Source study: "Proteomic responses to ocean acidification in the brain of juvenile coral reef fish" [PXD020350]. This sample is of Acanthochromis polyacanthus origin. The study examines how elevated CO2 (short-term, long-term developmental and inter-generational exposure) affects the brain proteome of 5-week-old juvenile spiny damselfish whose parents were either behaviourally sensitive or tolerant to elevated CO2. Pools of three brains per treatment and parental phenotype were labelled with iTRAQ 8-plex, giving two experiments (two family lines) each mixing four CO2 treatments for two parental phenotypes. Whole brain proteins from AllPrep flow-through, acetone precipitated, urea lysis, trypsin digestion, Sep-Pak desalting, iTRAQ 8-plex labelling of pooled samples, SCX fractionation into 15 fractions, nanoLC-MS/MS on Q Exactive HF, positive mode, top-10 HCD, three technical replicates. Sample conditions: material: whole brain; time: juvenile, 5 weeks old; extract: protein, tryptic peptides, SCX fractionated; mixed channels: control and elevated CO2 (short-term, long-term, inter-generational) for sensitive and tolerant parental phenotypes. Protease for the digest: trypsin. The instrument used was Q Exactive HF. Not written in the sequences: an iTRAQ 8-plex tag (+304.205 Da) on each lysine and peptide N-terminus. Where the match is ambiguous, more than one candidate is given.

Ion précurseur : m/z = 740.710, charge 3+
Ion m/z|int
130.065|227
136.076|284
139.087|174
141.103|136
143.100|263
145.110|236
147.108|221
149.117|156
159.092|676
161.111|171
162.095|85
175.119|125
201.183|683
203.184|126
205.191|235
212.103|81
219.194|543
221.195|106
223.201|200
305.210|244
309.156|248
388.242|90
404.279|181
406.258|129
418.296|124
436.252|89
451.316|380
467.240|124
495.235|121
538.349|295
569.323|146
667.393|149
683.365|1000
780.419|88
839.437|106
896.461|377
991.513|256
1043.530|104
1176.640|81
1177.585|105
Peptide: TYNPPNWFGGDESK
P(correct): 99%
Modifications: only the fixed ones
Calculated monoisotopic mass: 2219.1109 Da
Cleavages seen: 11 of 13
Precursor neutral mass: 2219.108 Da
Residues whose order the peaks leave open: P5-N6, G10-D11
Peak identities: imm. Y 136.08, imm. W 159.09, internal NP 212.10, cleaved tag 305.21, internal NPP 309.16, b1 406.26, y1 451.32, internal PPNW 495.24, y2 538.35, b2 569.32, y3 667.39, b3 683.37, b4 780.42, y5 839.44, y6 896.46, b6 991.51, y7 1043.53, b7 1177.59